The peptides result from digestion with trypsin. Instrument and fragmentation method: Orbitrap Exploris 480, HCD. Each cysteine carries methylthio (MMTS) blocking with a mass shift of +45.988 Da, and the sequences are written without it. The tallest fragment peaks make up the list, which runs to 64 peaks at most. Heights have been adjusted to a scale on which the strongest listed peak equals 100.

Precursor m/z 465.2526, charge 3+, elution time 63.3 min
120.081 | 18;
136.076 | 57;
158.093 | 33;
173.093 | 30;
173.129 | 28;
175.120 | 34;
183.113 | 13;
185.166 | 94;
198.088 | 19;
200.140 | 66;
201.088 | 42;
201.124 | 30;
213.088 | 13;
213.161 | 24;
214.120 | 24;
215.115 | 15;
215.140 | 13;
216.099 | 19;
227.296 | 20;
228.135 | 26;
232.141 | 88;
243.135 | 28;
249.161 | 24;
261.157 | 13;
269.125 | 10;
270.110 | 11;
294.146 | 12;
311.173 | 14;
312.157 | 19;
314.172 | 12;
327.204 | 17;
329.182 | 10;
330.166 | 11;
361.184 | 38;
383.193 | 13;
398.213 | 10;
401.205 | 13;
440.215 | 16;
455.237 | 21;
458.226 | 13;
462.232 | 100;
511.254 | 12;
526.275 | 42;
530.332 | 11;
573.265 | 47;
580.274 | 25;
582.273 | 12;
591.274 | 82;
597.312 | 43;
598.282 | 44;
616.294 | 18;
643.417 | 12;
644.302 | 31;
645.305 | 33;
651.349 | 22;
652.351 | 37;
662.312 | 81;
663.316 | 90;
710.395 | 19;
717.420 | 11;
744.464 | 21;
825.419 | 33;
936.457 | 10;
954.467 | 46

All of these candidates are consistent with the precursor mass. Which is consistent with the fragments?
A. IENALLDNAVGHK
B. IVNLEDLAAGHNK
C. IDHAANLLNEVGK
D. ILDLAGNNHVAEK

B; IVNLEDLAAGHNK. Matched b and y ions by option: 1 for A, 10 for B, 0 for C and 0 for D.

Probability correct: 99%
Fragment assignments:
m/z 185.166: a2
m/z 213.161: b2
m/z 261.157: y2
m/z 327.204: b3
m/z 398.213: y3
m/z 455.237: y4
m/z 526.275: y5
m/z 597.312: y6
m/z 710.395: y7
m/z 825.419: y8
m/z 936.457: y9-H2O
m/z 954.467: y9